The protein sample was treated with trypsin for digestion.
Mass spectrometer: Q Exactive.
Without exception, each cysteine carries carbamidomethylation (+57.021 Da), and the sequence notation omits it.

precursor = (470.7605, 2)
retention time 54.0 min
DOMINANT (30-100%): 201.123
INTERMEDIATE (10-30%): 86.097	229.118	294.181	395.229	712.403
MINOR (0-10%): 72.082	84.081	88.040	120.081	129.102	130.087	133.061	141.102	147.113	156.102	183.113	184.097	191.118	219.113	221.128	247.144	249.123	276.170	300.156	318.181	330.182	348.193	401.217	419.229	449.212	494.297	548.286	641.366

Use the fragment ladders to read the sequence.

At charge 2+, a precursor m/z of 470.7605 gives a neutral mass of 939.506 Da.

y ladder as read from the C-terminus, with water plus a proton (19.018) as the base:
y1 147.113: +128.095 = K
y2 294.181: +147.068 = F
y3 395.229: +101.048 = T
y4 494.297: +99.068 = V
y5 641.366: +147.069 = F
y6 712.403: +71.037 = A
Spacing between the final y ion and MH+: 228.11 = perhaps D + L/I, or E + V, or M + P (order unknown)

Take a proton (1.007) as the start and read the b series from the N-terminus:
b2 229.118: +228.111 = perhaps D + L/I, or E + V, or M + P (order unknown)
b3 300.156: +71.038 = A

Sequence with mass gaps: <228.111>AFVTFK.

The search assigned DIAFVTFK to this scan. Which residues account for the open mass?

DI accounts for the 228.111 gap (calc. 228.111).
Calculated mass 939.507 Da; observed 939.506 Da.

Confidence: 0.99
Assigned peaks:
m/z 72.082: immonium V
m/z 84.081: immonium K-NH3
m/z 86.097: immonium L/I
m/z 88.040: a_1
m/z 120.081: immonium F
m/z 129.102: y_1-H2O
m/z 130.087: y_1-NH3
m/z 147.113: y_1
m/z 191.118: int AF-CO
m/z 201.123: a_2
m/z 219.113: int AF
m/z 221.128: int TF-CO
m/z 229.118: b_2
m/z 247.144: int FV
m/z 249.123: int TF
m/z 276.170: y_2-H2O
m/z 294.181: y_2
m/z 300.156: b_3
m/z 318.181: int AFV
m/z 348.193: y_6-NH3^2
m/z 395.229: y_3
m/z 419.229: int AFVT
m/z 494.297: y_4
m/z 641.366: y_5
m/z 712.403: y_6